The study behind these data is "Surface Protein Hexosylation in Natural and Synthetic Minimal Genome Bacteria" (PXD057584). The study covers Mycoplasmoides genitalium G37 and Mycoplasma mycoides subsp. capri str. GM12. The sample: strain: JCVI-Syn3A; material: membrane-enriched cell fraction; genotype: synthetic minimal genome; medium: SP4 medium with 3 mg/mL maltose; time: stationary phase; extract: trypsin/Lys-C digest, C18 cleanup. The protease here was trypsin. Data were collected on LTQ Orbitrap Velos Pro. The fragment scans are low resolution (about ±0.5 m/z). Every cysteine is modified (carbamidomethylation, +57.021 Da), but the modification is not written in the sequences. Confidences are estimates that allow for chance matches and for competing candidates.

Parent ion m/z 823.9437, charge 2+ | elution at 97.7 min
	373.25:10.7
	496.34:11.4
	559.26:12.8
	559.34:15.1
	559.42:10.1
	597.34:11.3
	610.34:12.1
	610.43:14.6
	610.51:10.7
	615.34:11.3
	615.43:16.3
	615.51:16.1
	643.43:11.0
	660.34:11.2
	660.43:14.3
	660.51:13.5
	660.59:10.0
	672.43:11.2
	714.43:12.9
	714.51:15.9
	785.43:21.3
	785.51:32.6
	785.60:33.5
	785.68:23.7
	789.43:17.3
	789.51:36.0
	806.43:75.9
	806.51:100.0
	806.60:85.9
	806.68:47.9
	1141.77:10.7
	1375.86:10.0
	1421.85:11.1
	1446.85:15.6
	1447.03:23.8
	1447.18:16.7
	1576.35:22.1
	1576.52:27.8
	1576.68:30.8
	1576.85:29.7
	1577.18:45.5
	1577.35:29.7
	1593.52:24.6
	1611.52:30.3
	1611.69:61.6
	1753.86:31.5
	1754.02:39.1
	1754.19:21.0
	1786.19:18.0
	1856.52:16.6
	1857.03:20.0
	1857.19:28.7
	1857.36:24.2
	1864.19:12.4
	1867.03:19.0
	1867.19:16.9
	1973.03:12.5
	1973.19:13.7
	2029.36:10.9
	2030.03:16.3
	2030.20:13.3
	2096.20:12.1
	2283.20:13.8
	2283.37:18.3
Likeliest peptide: SITGFENIGLELTPR (30%)
Peak identities: y3 (373.25) | y5-H2O (597.34) | y5 (615.43) | y7 (785.60) | y10 (1141.77) | b13 (1375.86) | y13 (1447.03)